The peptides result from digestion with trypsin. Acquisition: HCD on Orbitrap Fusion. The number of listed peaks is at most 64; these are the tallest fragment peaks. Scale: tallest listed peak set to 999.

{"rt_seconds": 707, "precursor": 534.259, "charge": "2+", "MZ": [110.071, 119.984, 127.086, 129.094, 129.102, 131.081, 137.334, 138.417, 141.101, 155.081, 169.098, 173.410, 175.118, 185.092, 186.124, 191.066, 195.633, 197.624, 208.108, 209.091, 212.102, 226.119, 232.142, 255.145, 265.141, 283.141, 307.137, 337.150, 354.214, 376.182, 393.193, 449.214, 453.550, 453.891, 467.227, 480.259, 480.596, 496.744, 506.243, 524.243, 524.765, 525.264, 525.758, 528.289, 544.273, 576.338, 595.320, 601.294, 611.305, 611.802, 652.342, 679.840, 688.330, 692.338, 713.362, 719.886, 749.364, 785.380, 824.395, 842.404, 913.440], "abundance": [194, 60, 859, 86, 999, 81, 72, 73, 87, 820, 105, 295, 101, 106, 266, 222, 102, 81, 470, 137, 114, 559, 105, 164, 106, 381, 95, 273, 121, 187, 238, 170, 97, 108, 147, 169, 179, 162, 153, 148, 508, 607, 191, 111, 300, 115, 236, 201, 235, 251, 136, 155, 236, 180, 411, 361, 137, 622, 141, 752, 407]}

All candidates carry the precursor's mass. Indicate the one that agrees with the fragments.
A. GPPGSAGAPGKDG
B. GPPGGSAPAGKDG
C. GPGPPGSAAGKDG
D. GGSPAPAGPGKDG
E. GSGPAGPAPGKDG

Which one? A, GPPGSAGAPGKDG. Count the b and y ions that match: 11 for A, 9 for B, 8 for C, 7 for D and 7 for E.

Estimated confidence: 95%
Fragment assignments:
a2: 127.086
b2: 155.081
y2: 191.066
internal GAP: 226.119
internal GAPG: 283.141
internal APGK: 354.214
y4: 376.182
b6-H2O: 449.214
b6: 467.227
b12++: 496.744
b7-H2O: 506.243
b7: 524.243
y6: 544.273
y7: 601.294
b9: 692.338
b10: 749.364
y11: 913.440